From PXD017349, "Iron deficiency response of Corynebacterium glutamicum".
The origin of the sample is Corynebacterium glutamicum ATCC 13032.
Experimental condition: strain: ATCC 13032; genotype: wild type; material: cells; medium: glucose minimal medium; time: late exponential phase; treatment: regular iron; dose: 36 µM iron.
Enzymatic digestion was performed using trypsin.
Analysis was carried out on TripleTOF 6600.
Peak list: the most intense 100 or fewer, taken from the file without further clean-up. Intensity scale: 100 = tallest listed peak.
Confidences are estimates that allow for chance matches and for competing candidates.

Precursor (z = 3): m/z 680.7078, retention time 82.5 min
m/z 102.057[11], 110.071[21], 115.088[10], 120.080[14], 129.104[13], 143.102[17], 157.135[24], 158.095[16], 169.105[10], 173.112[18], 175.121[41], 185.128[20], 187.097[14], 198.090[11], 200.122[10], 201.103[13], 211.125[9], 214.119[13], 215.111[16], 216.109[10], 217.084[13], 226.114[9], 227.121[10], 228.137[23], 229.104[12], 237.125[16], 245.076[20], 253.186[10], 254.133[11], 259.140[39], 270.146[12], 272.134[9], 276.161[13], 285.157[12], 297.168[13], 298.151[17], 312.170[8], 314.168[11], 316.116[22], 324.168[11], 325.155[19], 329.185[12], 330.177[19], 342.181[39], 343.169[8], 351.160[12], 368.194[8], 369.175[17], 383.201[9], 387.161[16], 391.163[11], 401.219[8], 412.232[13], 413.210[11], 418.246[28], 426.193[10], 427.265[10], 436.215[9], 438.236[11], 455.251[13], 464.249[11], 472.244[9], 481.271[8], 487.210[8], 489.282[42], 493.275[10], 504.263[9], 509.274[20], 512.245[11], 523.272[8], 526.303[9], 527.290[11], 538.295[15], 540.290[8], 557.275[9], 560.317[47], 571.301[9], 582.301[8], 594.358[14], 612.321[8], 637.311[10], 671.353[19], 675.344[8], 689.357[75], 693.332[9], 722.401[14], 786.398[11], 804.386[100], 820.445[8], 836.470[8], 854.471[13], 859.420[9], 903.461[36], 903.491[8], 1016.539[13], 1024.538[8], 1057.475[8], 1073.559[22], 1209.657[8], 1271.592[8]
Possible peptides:
#1 ALLNNLTNLGLVDEAAAATR	99%
PTMs: none
Chemical formula: C87H150N26O30
Calculated monoisotopic mass: 2039.1011 Da
Mass error: +0.2 ppm
Explained intensity: 44%
Cleavages seen: 12 of 19
Source protein: Alpha-1,4 glucan phosphorylase (Cgl1308, Q8NQW4)
Species: Corynebacterium glutamicum
Precursor neutral mass: 2039.102 Da
Order not fixed by the main ion series: A1-L2, L3-N5, L6-N8, A17-T19
Fragment annotation: 102.057 imm E, 157.135 a2+, 158.095 y1-NH3+, 175.121 y1+, 185.128 b2+, 214.119 internal AAA, 259.140 y2-NH3+, 285.157 internal NLG, 316.116 internal DEA, 329.185 internal NLT, 330.177 y3-NH3+, 401.219 y4-NH3+, 418.246 y4+, 472.244 y5-NH3+, 489.282 y5+, 509.274 b5-NH3+, 526.303 b5+, 560.317 y6+, 671.353 y7-H2O+, 689.357 y7+, 804.386 y8+, 836.470 b8-H2O+, 854.471 b8+, 903.461 y9+, 1016.539 y10+, 1073.559 y11+